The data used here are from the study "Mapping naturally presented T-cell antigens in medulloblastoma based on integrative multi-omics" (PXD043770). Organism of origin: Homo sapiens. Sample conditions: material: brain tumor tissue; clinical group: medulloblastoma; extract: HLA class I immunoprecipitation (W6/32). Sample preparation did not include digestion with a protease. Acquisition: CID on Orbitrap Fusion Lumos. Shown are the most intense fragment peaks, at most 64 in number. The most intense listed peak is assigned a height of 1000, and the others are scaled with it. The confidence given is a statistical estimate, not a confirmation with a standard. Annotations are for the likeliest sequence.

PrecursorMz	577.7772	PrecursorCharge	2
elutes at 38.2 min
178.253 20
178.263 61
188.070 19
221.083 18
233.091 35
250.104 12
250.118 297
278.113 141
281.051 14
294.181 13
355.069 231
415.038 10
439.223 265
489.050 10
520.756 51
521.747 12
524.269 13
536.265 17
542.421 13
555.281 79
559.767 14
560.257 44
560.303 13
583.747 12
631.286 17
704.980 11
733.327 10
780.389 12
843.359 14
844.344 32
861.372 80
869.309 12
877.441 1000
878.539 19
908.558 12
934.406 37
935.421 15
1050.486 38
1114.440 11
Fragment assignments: y2 +KF at 294.181; y4 +TE at 524.269; y6 +QQ at 780.389; y7 +P at 877.441; y7^2+ at 439.223; y8^2+ +Y at 520.756; b2 +NY at 278.113; b5 +PQQ at 631.286; b7 +TE at 861.372; b7-18 at 843.359; b7-17 at 844.344; a2 at 250.118
Peptide call: NYPQQTEKF
Certainty: very strong
Mods: none
Calculated mass: 1153.5404 Da
Precursor error: -0.5 ppm
Share of listed intensity explained: 71%
Backbone bonds with an ion: 5 of 8
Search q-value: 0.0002
Neutral mass: 1153.540 Da
Stretches of unproven order: T6-E7, K8-F9